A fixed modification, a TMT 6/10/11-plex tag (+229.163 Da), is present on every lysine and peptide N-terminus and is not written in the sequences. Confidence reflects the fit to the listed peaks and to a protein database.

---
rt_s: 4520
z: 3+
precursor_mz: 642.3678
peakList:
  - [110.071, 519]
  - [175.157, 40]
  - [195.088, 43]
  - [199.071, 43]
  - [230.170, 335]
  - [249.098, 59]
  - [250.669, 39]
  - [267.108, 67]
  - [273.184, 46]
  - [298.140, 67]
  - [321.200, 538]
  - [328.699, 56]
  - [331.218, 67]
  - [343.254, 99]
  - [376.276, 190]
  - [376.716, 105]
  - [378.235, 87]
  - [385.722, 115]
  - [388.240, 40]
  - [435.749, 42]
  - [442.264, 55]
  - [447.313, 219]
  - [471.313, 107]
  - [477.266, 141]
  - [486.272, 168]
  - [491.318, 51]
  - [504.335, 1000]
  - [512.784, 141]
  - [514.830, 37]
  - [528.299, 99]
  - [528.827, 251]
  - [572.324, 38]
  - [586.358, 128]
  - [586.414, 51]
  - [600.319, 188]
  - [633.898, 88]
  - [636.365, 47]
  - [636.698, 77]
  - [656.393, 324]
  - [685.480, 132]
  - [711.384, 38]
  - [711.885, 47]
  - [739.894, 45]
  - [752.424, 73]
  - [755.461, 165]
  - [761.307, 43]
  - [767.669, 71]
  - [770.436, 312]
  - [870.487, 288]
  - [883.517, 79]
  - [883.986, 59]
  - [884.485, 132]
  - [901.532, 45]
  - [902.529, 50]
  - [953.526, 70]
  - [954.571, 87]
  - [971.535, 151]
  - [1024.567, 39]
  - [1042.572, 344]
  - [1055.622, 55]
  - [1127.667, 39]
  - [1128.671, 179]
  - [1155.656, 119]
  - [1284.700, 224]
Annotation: y1+ +K at 376.276 | y2+ +A at 447.313 | y3+ +G at 504.335 | y4++ +H at 321.200 | y5+ +E at 770.436 | y5++ at 385.722 | y6+ +I at 883.517 | y6++ at 442.264 | b1+ +L at 343.254 | b2+ +Q at 471.313 | b4+ +GQ at 656.393 | b5+ +V at 755.461 | b6+ +D at 870.487 | b7+ +T at 971.535 | b8+ +A at 1042.572 | b9+ +I at 1155.656 | b10+ +E at 1284.700 | b11++ +H at 711.384 | b12++ +G at 739.894 | y5-H2O+ at 752.424 | y5-H2O++ at 376.716 | b7-H2O+ at 953.526 | b8-H2O+ at 1024.567 | a9+ at 1127.667 | parent-H2O+++ at 636.365 | parent-NH3+++ at 636.698 | internal HG at 195.088 | internal EH-H2O at 249.098 | internal EH at 267.108 | immonium H at 110.071 | intact tag at 230.170 | b11++ isotope at 711.885
Putative peptide: LQGQVDTAIEHGAK
Estimated confidence: 99%
Mods: only the fixed ones; Monoisotopic mass: 1924.0784 Da; Mass error: +1.7 ppm; Cleavages seen: 12 of 13

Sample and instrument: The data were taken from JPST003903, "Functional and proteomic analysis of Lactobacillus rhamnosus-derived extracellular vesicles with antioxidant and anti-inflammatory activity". The sample was taken from Lacticaseibacillus rhamnosus. Vesicles lysed in 8 M urea, reduced with DTT, alkylated with iodoacetamide, trypsin digested, C18 desalted, TMT 6-plex labelled and pooled; nano-LC on PepMap C18 50 cm, 180 min gradient, Orbitrap Exploris 480. Conditions of this sample: strain: BS-Pro-8 (KCTC 15876BP); material: bacterial vesicles (extracellular vesicles and cell-derived vesicles, pooled); method: TMT 6-plex, nano-LC C18, Orbitrap Exploris 480; tmt channels: extracellular vesicles and cell-derived vesicles. Proteins were digested with trypsin. Note that fragmentation was by HCD.